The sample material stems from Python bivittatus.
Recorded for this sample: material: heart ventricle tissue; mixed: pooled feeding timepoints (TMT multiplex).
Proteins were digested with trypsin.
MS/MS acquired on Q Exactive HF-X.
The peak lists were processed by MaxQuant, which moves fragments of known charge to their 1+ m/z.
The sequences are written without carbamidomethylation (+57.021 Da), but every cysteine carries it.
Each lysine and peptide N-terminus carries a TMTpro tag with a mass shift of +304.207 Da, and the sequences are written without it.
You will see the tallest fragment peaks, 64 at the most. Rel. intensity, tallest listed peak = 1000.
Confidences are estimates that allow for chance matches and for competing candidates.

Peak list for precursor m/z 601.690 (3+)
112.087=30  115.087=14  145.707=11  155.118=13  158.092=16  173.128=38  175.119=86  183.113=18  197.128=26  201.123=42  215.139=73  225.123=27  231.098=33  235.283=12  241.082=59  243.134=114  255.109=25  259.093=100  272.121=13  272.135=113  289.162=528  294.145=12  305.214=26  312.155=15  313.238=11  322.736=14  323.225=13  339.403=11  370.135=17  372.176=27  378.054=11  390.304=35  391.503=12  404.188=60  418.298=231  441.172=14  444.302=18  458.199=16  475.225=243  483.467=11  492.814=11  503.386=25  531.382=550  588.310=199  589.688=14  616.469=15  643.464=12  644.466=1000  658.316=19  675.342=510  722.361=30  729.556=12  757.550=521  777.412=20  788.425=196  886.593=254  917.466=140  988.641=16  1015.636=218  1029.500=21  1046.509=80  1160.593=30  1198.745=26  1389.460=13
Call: LLLLEELSLADNR
Conf.: 99%
Other possibilities: none in contention
Formula: C74[13C]7H140N18[15N]2O25
Calculated monoisotopic mass: 1802.0474 Da
Matched intensity: 92%
Cleavages seen: 12 of 12
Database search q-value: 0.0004
Protein: Mimecan (OGN, A0A9F2N9E9)
Protein positions: 165-177
Neutral mass: 1802.048 Da
Order not fixed by the main ion series: none
Peaks accounted for: 175.119 (y1), 289.162 (y2), 404.188 (y3), 475.225 (y4), 588.310 (y5), 675.342 (y6), 788.425 (y7), 917.466 (y8), 1046.509 (y9), 418.298 (b1), 531.382 (b2), 644.466 (b3), 757.550 (b4), 886.593 (b5), 1015.636 (b6), 158.092 (y1-NH3), 272.135 (y2-NH3), 458.199 (y4-NH3), 658.316 (y6-NH3), 390.304 (a1), 503.386 (a2), 616.469 (a3), 729.556 (a4), 173.128 (int. LS-CO), 183.113 (int. LS-H2O), 201.123 (int. LS), 215.139 (int. LE-CO), 225.123 (int. LE-H2O), 231.098 (int. EE-CO), 241.082 (int. EE-H2O), 243.134 (int. LE), 259.093 (int. EE), 372.176 (int. LEE), 112.087 (Imm-R-NH3), 305.214 (cleaved tag)